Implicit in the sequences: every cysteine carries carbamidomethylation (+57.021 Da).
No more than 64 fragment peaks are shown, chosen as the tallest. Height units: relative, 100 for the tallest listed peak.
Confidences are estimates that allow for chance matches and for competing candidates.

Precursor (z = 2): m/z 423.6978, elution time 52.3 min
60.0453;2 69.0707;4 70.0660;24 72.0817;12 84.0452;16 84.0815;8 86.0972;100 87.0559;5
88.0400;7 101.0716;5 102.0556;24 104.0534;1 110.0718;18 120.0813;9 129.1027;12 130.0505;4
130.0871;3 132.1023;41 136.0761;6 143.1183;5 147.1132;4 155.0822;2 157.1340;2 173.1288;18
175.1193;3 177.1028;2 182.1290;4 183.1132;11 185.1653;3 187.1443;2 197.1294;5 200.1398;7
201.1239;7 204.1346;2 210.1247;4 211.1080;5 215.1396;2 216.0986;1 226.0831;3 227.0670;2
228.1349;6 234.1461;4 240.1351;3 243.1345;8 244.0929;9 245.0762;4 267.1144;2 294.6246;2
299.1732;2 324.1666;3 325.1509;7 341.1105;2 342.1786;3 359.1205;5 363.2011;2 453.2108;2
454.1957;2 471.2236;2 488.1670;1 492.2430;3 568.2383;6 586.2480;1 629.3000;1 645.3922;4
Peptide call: QVNEDEL (95%)
Mods: none; Error: +5.2 ppm; Matched intensity: 62%; Cleavages seen: 5 of 6; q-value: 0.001; From protein: Sodium/potassium-transporting ATPase subunit gamma (Fxyd2, Q04646); Protein positions: 64-70; Order taken from the database: Q1-V2
Ion assignments: y1 132.1023 | b2 228.1349 | b3 342.1786 | b4 471.2236 | b5 586.2480 | y2-H2O 243.1345 | b2-H2O 210.1247 | b2-NH3 211.1080 | b3-H2O 324.1666 | b3-NH3 325.1509 | b4-H2O 453.2108 | b4-NH3 454.1957 | b5-H2O 568.2383 | a1 101.0716 | a2 200.1398 | internal NE-CO 216.0986 | internal NE-H2O 226.0831 | internal ED-H2O 227.0670 | internal NE 244.0929 | internal ED 245.0762 | internal NED-H2O 341.1105 | internal NED 359.1205 | internal NEDE 488.1670 | immonium V 72.0817 | immonium E-H2O 84.0452 | immonium L/I 86.0972 | immonium N 87.0559 | immonium D 88.0400 | immonium E 102.0556

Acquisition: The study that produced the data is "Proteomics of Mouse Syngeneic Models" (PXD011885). Sample from Mus musculus. Experimental condition: strain: RENCA; tumor type: renal cancer; extract: membrane-enriched fraction. Protease: trypsin. Fragmentation by HCD; spectra measured on Q Exactive.